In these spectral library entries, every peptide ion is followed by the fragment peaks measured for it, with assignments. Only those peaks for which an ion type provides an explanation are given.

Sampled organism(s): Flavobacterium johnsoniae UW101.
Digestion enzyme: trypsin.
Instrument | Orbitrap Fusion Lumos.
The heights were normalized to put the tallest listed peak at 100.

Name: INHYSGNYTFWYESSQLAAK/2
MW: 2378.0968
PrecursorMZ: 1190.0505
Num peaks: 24
159.091 12 W immonium
216.096 13 internal SQ
218.149 18 y2
252.107 17 internal NH
273.133 18 internal HY-28
289.186 24 y3
293.111 16 internal YE
301.129 22 internal HY
347.180 21 b3-18
348.165 19 b3-17
365.192 100 b3
479.190 11 internal WYE
500.259 16 a4
528.253 16 b4
598.259 9 b5-17
617.356 10 y6
704.388 18 y7
833.428 17 y8
949.412 12 b8
996.495 27 y9
1182.571 14 y10
1197.516 20 b10
1366.578 9 b11-17
1546.649 11 b12
Confidence in the match: 0.99

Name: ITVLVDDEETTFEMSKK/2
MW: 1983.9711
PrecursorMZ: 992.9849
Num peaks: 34
173.128 7 internal TV-28
185.164 25 internal VL-28
187.143 12 a2
197.127 43 b2-18
201.122 15 internal TV
213.159 19 internal VL
215.138 20 b2
216.133 12 internal SK
275.206 6 y2
277.117 6 internal FE
296.196 100 b3-18
314.206 35 b3
330.128 4 internal VDD
360.102 6 internal DDE
362.238 12 y3
399.295 9 a4
409.279 5 b4-18
413.274 5 internal TVLV
427.289 11 b4
489.145 5 internal DDEE
493.278 18 y4
604.308 4 y5-18
622.320 14 y5
769.387 12 y6
870.433 12 y7
971.481 16 y8
1100.524 11 y9
1211.555 4 y10-18
1229.563 12 y10
1344.588 15 y11
1441.605 7 y12-18
1459.614 45 y12
1558.683 28 y13
1671.766 8 y14
Confidence in the match: 0.99

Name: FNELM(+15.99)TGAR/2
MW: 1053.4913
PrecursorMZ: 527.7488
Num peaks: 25
120.080 100 F immonium
175.118 9 y1
216.097 3 internal NE-28
226.081 3 internal NE-18
234.123 8 a2
244.092 9 internal NE
245.091 18 b2-17
262.117 40 b2
303.176 13 y3
357.175 3 internal NEL
374.133 16 b3-17
386.213 4 y4-18
387.197 3 y4-17
391.159 15 b3
404.223 29 y4
487.260 34 y5-64
551.258 40 y5
600.343 32 y6-64
664.341 37 y6
729.384 47 y7-64
775.372 6 y7-18
793.382 39 y7
843.427 18 y8-64
890.398 5 y8-17
907.424 18 y8
Confidence in the match: 0.99

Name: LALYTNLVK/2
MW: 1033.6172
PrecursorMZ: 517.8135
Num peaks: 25
129.101 5 y1-18
130.085 5 y1-17
136.075 18 Y immonium
147.112 10 y1
157.133 100 a2
185.128 89 b2
216.097 10 internal TN
246.180 11 y2
249.158 22 internal LY-28
277.153 7 internal LY
298.211 12 b3
327.202 6 internal NLV
329.181 21 internal TNL
359.263 11 y3
361.148 8 internal YTN-18
379.159 15 internal YTN
428.249 7 internal TNLV
473.306 14 y4
492.243 21 internal LYTN
574.353 62 y5
676.359 7 b6
719.406 7 y6-18
737.414 88 y6
850.498 87 y7
921.534 55 y8
Confidence in the match: 0.99

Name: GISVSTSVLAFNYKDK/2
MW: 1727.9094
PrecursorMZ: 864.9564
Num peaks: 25
143.117 87 a2
159.112 48 internal SV-28
171.112 56 b2
187.107 23 internal SV
240.133 100 b3-18
258.144 73 b3
262.116 11 internal FN
262.139 17 y2
274.138 11 internal SVS
292.164 17 internal YK
333.154 16 internal AFN
339.201 35 b4-18
390.233 35 y3
446.239 12 internal LAFN
496.219 12 internal AFNY
521.231 10 internal NYKD
553.296 25 y4
667.339 37 y5
797.380 13 y6-17
814.406 55 y6
885.443 85 y7
998.525 80 y8
1097.593 32 y9
1184.623 44 y10
1372.700 60 y12
Confidence in the match: 0.99